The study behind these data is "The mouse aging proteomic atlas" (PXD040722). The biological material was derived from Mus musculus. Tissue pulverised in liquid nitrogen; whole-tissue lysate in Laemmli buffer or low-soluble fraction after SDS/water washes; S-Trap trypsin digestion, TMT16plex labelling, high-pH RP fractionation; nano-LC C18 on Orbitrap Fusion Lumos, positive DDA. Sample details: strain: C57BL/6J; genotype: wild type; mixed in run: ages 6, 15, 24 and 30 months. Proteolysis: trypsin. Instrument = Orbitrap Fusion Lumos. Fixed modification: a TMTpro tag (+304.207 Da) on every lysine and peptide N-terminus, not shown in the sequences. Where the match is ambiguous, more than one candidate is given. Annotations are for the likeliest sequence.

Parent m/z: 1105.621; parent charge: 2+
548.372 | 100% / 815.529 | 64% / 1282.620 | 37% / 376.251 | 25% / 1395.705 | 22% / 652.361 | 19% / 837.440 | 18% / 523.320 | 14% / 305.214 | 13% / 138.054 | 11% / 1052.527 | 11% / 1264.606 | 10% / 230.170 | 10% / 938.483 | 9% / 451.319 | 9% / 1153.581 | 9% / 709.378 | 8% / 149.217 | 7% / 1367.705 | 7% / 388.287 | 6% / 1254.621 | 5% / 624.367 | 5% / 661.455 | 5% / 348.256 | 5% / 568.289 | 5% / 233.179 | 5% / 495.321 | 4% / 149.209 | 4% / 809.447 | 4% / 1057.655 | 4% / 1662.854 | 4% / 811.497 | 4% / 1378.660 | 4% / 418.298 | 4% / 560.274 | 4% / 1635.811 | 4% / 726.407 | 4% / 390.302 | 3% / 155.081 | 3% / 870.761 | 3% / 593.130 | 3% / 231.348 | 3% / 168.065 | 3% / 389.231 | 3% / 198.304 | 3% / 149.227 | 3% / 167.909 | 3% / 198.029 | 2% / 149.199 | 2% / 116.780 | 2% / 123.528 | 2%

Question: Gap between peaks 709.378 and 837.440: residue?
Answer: The residue matching the gap of 128.062 is glutamine (Q), residue mass 128.059.

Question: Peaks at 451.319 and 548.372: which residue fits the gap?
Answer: The gap is 97.053, which matches proline (P), residue mass 97.053.

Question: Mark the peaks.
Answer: internal-PG = 155.08, whole tag = 305.21, a1 = 348.26, b1 = 376.25, y1 = 451.32, a2 = 495.32, b2 = 523.32, y2 = 548.37, a3 = 624.37, b3 = 652.36, y3 = 661.46, b4 = 709.38, a5 = 809.45, y5 = 815.53, b5 = 837.44, b6 = 938.48, b7 = 1052.53, y7 = 1057.66, b8 = 1153.58, a9 = 1254.62, b9-H2O = 1264.61, b9 = 1282.62, a10 = 1367.71, b10 = 1395.71, b13 = 1662.85

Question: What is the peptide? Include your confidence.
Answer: {"AFEGQTNTEIPGLPK": 0.99}

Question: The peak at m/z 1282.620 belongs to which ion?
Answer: The annotation at m/z 1282.620 is b9, which stands for the first 9 residues (AFEGQTNTE), charge 1+.

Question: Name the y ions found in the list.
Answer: y1, y2, y3, y5 and y7.

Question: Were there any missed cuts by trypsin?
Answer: None.

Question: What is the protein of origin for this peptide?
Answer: SH3 domain-containing protein 19 (Sh3d19, Q91X43), residues 19 to 33.